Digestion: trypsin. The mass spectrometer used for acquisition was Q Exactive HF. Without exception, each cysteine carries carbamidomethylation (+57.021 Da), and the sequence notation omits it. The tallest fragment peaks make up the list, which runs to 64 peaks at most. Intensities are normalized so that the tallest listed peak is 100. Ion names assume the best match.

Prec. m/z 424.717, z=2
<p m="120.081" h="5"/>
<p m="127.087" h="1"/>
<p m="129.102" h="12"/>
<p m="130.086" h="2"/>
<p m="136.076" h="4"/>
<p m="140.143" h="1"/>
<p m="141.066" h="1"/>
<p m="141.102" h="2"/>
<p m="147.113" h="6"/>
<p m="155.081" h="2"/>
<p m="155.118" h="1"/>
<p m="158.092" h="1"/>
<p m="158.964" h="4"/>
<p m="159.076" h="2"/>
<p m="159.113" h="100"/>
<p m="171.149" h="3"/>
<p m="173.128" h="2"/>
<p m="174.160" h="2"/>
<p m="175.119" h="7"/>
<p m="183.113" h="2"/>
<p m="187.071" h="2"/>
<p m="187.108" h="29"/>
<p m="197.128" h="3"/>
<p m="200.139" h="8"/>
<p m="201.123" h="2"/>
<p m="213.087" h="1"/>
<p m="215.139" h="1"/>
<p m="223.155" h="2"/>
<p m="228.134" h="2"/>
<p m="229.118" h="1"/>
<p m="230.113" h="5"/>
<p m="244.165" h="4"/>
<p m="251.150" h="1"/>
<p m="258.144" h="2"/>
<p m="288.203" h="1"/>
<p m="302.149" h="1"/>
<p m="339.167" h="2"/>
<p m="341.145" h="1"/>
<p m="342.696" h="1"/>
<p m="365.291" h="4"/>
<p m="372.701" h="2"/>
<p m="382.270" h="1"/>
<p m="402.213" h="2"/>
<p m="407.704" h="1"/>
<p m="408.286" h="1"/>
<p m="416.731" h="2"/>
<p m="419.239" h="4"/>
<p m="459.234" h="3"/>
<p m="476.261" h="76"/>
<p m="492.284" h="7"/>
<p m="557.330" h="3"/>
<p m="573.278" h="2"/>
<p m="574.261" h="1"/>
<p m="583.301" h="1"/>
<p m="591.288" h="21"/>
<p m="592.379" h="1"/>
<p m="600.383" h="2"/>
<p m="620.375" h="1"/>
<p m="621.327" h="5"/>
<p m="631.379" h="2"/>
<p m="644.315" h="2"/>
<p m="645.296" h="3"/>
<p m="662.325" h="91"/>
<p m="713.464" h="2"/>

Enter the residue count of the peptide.
The peptide is 8 residues long.

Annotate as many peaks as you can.
175.12  y1
419.24  y3
476.26  y4
591.29  y5
662.33  y6
187.11  b2
258.14  b3
158.09  y1-17
402.21  y3-17
459.23  y4-17
573.28  y5-18
574.26  y5-17
644.32  y6-18
645.30  y6-17
159.11  a2
127.09  int(GP-28)
155.08  int(GP)
159.08  int(AD-28)
187.07  int(AD)
302.15  int(GPF)
341.15  int(ADGP)
120.08  imm. F

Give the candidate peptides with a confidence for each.
1) SVADGPFR | 99%

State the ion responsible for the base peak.
You are looking at a2 at m/z 159.113, which corresponds to the first 2 residues (SV), charge 1+, minus CO.

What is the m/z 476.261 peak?
The peak at m/z 476.261 comes from y4, that is, the last 4 residues (GPFR), charge 1+.

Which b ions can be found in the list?
b2 and b3.

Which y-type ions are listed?
y1, y3, y4, y5 and y6.